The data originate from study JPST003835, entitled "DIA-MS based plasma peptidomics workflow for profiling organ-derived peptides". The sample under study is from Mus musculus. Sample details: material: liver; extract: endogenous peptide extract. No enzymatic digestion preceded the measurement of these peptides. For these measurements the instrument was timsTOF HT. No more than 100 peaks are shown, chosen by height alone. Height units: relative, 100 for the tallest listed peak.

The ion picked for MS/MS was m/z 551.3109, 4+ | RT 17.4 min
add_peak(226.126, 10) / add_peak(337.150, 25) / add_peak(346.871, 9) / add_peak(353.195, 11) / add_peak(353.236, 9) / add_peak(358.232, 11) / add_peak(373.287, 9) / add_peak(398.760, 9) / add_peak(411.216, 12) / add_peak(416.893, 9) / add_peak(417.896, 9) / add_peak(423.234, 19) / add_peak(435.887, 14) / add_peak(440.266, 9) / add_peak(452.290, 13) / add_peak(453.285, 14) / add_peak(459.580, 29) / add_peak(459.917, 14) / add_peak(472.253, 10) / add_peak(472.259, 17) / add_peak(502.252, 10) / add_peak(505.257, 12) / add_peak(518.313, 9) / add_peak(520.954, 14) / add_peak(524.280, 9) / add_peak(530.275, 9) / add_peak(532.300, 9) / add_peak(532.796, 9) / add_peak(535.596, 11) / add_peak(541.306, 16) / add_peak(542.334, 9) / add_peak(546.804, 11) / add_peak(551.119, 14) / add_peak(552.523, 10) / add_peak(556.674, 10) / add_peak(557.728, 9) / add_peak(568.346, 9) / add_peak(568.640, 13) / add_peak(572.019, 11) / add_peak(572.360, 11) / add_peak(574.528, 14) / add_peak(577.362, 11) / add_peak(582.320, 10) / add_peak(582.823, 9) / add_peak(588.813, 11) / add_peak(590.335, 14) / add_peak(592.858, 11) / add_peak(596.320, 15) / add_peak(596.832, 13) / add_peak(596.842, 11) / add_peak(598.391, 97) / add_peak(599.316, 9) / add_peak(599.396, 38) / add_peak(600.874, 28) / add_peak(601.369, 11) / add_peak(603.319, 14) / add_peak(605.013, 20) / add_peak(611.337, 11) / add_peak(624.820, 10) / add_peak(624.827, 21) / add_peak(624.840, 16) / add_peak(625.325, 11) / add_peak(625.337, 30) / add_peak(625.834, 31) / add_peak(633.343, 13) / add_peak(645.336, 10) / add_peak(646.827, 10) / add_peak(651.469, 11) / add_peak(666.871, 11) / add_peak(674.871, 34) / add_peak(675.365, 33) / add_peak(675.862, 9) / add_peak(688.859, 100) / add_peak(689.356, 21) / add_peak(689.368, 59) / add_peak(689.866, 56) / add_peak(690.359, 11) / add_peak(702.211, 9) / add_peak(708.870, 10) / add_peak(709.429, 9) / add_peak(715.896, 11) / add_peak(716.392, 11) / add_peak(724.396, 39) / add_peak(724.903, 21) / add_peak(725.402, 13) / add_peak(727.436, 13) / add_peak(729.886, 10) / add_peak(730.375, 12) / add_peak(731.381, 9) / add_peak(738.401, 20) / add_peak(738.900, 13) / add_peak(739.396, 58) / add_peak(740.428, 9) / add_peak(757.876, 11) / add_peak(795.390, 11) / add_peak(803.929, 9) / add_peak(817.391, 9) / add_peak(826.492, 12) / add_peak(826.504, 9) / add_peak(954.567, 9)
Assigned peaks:
mz,ion
373.29,y(3) +LLK
598.39,y(5) +PQ
727.44,y(6) +E
826.50,y(7) +V
954.57,y(8) +Q
532.30,b(8)^2
596.32,b(9)^2 +Q
624.83,b(10)^2 +G
416.89,b(10)^3
688.86,b(11)^2 +Q
459.58,b(11)^3
738.40,b(12)^2 +V
709.43,y(6)-H2O
729.89,b(12)-NH3^2
546.80,prec-H2O^4
452.29,internal-PQLL
459.92,b(11)^3 iso1
599.40,y(5) iso1
625.33,b(10)^2 iso1
689.36,b(11)^2 iso1
738.90,b(12)^2 iso1
Shortlist:
1) AHRMKRPWQGQVEPQLLK: 90%
Elemental formula: C98H160N32O24S
Mass error: +6.4 ppm
Intensity explained: 29%
Bond coverage: 7 of 17
From protein: Galactose-1-phosphate uridylyltransferase (Galt, Q03249)
Stretches of unproven order: A1-W8, P14-Q15, L16-K18